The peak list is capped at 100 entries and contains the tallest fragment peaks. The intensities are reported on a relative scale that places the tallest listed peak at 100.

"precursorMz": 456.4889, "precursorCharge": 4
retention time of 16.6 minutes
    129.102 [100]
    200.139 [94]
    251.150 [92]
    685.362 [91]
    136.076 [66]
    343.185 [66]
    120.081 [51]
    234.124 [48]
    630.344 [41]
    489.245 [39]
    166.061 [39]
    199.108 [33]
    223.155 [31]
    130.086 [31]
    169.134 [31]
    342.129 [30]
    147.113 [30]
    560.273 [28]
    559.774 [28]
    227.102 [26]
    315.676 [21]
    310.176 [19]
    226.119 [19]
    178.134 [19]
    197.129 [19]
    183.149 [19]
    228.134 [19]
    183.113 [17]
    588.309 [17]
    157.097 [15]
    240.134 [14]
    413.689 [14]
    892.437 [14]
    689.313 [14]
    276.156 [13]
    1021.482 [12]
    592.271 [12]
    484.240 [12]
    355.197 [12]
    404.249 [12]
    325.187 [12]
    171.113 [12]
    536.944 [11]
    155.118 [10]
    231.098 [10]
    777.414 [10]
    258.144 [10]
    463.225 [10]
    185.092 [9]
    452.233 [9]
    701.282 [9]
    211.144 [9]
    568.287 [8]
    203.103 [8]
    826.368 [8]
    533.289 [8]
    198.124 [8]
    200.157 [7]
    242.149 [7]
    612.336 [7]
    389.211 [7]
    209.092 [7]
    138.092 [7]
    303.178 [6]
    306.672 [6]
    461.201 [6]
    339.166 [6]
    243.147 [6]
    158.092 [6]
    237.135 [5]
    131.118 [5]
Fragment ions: 147.113 = y1, 310.176 = y2, 560.273 = y4, 689.313 = y5, 826.368 = y6, 413.689 = y6²⁺, 463.225 = y7²⁺, 157.097 = b3²⁺, 129.102 = y1-H2O, 130.086 = y1-NH3, 198.124 = b2-H2O, 199.108 = b2-NH3, 452.233 = precursor-NH3⁴⁺, 136.076 = Imm-Y
Hits:
  KSPLNKTEVHESYYK (0.99)
Modifications: none | Chemical formula: C82H127N21O26 | Theoretical neutral mass: 1821.9261 Da | Matched intensity: 25% | Bonds covered: 7 of 14 | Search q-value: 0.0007 | Precursor neutral mass: 1821.926 Da | Residues whose order the peaks leave open: K1-P3, L4-E8, S12-Y13
Probably mixed in: NLPVGEAGR, charge 2, m/z 456.75; its peaks: 228.134 = b2, 303.178 = y3, 325.187 = b3, 489.245 = y5, 588.309 = y6, 685.362 = y7

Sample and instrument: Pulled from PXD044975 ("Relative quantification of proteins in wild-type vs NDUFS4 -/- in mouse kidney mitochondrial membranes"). Material from Mus musculus was analysed. Recorded for this sample: material: kidney mitochondrial membranes; genotype: wild type; health: healthy; time: age 4-5 weeks. Protease used: trypsin. Instrument: Q Exactive HF; fragmentation: HCD.